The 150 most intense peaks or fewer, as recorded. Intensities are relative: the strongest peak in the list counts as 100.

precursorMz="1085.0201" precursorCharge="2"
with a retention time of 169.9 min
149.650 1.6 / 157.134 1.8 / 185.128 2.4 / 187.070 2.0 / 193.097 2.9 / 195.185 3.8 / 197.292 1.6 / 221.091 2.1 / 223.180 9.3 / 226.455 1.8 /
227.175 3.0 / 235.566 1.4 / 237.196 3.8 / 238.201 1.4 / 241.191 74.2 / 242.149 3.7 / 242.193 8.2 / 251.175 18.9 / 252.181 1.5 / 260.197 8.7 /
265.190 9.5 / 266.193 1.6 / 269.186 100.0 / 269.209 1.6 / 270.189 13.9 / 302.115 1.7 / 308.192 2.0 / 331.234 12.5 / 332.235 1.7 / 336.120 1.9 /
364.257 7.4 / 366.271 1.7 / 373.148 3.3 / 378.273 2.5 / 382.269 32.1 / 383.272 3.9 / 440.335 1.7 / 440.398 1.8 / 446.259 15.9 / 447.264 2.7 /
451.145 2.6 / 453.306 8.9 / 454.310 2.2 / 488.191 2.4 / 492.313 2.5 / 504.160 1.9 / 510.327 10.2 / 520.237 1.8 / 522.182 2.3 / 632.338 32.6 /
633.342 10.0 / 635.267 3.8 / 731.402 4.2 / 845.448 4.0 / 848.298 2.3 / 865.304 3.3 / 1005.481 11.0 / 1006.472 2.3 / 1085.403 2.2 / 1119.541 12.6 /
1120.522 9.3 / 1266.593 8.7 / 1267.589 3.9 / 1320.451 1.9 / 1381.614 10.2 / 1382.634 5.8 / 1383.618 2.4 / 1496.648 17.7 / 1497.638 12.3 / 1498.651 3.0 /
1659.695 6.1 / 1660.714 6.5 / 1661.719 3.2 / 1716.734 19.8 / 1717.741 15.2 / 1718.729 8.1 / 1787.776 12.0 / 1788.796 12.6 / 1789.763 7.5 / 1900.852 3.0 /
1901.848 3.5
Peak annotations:
b2	269.19
a2	241.19
y5	632.34
b3	382.27
y14	1716.73
b2-H2O	251.18
y12	1496.65
y4	446.26
y14 isotope	1717.74
b2 isotope	270.19
y3	331.23
y15	1787.78
y8	1005.48
b5	510.33
y11	1381.61
y5 isotope	633.34
b4	453.31
y2	260.20
y10	1266.59
a2 isotope	242.19
b3-H2O	364.26
y13	1659.70
y6	731.40
y7	845.45
b3 isotope	383.27
y10 isotope	1267.59
int(LAG)	242.15
y16 isotope	1901.85
int(WDA)	373.15
int(LL)	227.18
y16	1900.85
int(GY-CO)	193.10
y4 isotope	447.26
int(GYDD)	451.15
b5-H2O	492.31
int(LA)	185.13
int(NC(cam)NV)	488.19
b4 isotope	454.31
int(GY)	221.09
int(DA)	187.07
int(GYD)	336.12
int(LA-CO)	157.13
y3 isotope	332.24
int(WD)	302.12
b2-H2O isotope	252.18
Top hit: (ac)-LLLAGYDDFNC(cam)NVWDALK - 0.70
Precursor neutral mass: 2168.026 Da

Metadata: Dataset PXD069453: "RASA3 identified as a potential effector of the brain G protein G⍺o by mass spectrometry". Material from Mus musculus was analysed. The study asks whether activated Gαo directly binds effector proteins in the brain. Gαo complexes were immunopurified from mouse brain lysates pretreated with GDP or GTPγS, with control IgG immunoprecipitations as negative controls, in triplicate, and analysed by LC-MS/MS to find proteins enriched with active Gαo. The sample: material: whole brain lysate immunoprecipitate; treatment: anti-Gαo IP, GDP; dose: 100 µM nucleotide; extract: gel plug in-gel tryptic digest. Digest: trypsin. Spectra from Q Exactive Plus, fragmentation method HCD.